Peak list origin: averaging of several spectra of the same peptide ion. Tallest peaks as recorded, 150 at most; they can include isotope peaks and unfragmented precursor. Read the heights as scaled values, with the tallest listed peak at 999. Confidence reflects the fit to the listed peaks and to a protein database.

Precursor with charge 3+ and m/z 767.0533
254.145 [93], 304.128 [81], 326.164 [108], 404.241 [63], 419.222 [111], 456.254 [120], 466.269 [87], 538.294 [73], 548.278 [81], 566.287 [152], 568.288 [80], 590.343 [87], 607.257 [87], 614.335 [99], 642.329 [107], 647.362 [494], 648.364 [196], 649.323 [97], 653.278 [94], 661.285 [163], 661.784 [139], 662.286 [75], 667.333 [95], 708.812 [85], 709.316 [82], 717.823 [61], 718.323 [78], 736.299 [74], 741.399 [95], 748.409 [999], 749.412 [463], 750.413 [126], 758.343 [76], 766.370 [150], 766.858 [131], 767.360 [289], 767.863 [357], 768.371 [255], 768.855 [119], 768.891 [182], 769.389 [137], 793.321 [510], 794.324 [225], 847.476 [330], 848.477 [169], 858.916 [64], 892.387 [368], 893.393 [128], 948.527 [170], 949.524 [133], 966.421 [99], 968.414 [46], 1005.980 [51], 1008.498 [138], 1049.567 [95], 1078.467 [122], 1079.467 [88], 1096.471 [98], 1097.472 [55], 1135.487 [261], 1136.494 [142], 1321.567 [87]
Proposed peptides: {"GTIFFTQEGDGPTTVTGSVSGLK": "secure, 99%"}
Calculated monoisotopic mass: 2298.1380 Da
Matched intensity: 49%
Bond coverage: 11 of 22
Protein: Superoxide dismutase [Cu-Zn] 4A (SODCC.3, P23345)
Taxon: Zea mays
Residues the ladder does not order: G1-F4, Q7-D10, G11-P12, S18-V19, S20-K23
Marked peaks: 404.241: y4, 590.343: y6, 647.362: y7, 748.409: y8, 847.476: y9, 948.527: y10, 1049.567: y11, 419.222: b4, 566.287: b5, 667.333: b6, 1096.471: b10, 1005.980: y20-NH3^2+, 254.145: b3-H2O, 548.278: b5-H2O, 649.323: b6-H2O, 1078.467: b10-H2O, 1135.487: b11-H2O, 538.294: a5, 648.364: y7 isotope, 749.412: y8 isotope, 750.413: y8 2nd isotope, 848.477: y9 isotope, 949.524: y10 isotope, 1079.467: b10-H2O isotope, 1097.472: b10 isotope, 1136.494: b11-H2O isotope

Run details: The sample under study is from Zea mays. Fragmented using CID.